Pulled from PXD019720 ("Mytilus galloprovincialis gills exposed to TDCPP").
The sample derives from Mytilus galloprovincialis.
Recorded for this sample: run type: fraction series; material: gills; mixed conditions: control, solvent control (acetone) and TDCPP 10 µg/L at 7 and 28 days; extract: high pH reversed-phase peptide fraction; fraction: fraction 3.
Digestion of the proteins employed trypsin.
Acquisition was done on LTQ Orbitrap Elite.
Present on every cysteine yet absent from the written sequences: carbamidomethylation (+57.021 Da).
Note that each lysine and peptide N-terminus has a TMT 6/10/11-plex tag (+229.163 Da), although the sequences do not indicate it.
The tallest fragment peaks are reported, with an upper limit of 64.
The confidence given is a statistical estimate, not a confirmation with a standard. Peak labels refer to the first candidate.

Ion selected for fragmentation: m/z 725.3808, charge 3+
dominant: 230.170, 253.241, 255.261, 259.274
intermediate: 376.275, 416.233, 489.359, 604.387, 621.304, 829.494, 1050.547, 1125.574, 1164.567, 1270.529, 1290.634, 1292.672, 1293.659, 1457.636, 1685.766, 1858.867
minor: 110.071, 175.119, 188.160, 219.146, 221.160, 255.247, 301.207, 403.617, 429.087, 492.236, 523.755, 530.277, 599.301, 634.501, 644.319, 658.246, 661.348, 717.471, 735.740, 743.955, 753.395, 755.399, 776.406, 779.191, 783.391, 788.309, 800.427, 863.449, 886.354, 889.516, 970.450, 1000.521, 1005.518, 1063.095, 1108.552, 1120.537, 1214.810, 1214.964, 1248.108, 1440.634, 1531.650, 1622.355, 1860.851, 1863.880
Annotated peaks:
y1: 376.275
y2: 489.359
y3: 604.387
y4: 717.471
y6: 889.516
y8: 1164.567
b1: 301.207
b2: 416.233
b3: 530.277
b4: 644.319
b5: 800.427
b8: 1125.574
b13: 1685.766
b5-NH3: 783.391
b8-NH3: 1108.552
b11-NH3: 1440.634
int(PLDCGD): 658.246
intact tag: 230.170
Leading candidate: ADNNRPLDCGDIDIK
Chance of being right: 99%
Elemental formula: C85[13C]8H154N24[15N]2O31S
Theoretical neutral mass: 2173.1203 Da
Error: +0.1 ppm
Share of listed intensity explained: 26%
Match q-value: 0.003
Termini: one end was not made by the enzyme
Residues the ladder does not order: P6-L7, G10-D11